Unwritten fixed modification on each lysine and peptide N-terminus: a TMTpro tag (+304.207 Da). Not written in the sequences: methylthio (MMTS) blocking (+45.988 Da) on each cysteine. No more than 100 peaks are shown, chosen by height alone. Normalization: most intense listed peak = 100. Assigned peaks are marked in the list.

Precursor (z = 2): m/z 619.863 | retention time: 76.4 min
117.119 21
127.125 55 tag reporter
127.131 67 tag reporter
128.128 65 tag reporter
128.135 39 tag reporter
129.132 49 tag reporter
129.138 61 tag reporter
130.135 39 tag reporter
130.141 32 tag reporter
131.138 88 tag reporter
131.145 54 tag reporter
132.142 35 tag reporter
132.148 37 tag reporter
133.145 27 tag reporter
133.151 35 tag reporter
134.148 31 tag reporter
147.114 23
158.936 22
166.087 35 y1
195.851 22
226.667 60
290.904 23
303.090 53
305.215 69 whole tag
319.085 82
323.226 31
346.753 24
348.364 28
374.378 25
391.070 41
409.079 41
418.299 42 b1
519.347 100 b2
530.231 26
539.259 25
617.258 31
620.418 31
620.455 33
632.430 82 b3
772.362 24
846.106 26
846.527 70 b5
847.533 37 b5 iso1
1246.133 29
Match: LTIVDAVGF
Conf.: 0.99
Other possibilities: none
Mods: only the fixed ones
Theoretical neutral mass: 1237.7243 Da
Matched intensity: 61%
Bond coverage: 5 of 8
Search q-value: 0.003
Source protein: Septin-8 (SEPTIN8, Q92599)
Residues: 99-107
Specificity: one end was not made by the enzyme

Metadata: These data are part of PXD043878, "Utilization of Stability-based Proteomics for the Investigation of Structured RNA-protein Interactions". The sample comes from Homo sapiens. Enzyme used for proteolysis: trypsin. Setup: Orbitrap Exploris 480, HCD.